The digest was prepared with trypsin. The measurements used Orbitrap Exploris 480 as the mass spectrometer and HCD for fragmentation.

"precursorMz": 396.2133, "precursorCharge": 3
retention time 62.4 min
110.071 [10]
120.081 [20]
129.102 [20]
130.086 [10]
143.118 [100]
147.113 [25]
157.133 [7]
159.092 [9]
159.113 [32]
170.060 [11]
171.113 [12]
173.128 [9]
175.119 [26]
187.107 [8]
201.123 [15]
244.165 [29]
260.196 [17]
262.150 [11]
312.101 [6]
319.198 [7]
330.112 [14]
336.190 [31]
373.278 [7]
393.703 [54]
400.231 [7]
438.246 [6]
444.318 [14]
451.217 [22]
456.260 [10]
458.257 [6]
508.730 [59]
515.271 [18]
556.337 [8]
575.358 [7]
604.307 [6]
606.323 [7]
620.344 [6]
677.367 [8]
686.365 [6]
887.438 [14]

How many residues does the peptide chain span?
Length: 11 residues.

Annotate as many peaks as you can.
147.113 -> y_1, 319.198 -> y_3, 456.260 -> y_4, 686.365 -> y_6, 887.438 -> y_8, 201.123 -> b_2, 129.102 -> y_1-H2O, 130.086 -> y_1-NH3, 438.246 -> y_4-H2O, 173.128 -> a_2, 110.071 -> Imm-H

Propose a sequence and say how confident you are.
LSVSNMVHTAK
Conf.: 0.99
Also possible: nothing close

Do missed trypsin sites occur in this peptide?
Zero.

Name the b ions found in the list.
b2.

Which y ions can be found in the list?
y1, y3, y4, y6 and y8.

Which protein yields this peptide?
Rab3 GTPase-activating protein catalytic subunit (Rab3gap1, Q80UJ7), residues 378 to 388.